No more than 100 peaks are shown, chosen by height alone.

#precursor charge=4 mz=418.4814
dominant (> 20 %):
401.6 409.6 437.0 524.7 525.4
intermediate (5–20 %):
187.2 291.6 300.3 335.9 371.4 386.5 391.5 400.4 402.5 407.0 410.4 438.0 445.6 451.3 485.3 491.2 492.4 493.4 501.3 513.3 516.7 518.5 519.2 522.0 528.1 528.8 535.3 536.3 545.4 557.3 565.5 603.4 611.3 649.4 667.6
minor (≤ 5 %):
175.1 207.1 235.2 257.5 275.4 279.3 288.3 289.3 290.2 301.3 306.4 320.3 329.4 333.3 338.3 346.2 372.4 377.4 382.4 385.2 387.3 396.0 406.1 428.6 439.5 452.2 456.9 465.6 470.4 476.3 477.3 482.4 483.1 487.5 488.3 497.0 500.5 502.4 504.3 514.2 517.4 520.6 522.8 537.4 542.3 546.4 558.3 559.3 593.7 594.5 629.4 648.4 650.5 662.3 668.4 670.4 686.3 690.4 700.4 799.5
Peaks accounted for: 524.7 y15+++, 437.0 y8++, 557.3 y5, 371.4 y7++ or y11-H2O+++, 522.0 y10++, 400.4 b8++, 501.3 b10++, 491.2 y14+++, 335.9 y6++, 485.3 b4, 558.3 y5 13C, 686.3 b7, 670.4 y6, 338.3 b3, 799.5 b8, 629.4 b6, 542.3 b5
Best match: VTHFGSGLMALGQKPK
Confidence: 99%
Modifications: none | Monoisotopic mass: 1669.8974 Da | Precursor mass error: -0.5 ppm | Observed mass: 1669.896 Da

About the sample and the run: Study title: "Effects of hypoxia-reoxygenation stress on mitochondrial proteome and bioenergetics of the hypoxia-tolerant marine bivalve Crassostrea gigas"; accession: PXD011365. Sample species: Magallana gigas. The sample: material: gill mitochondria; extract: phosphoprotein-enriched mitochondrial proteins. The proteins had been digested by trypsin. Fragment m/z values are accurate only to about 0.5.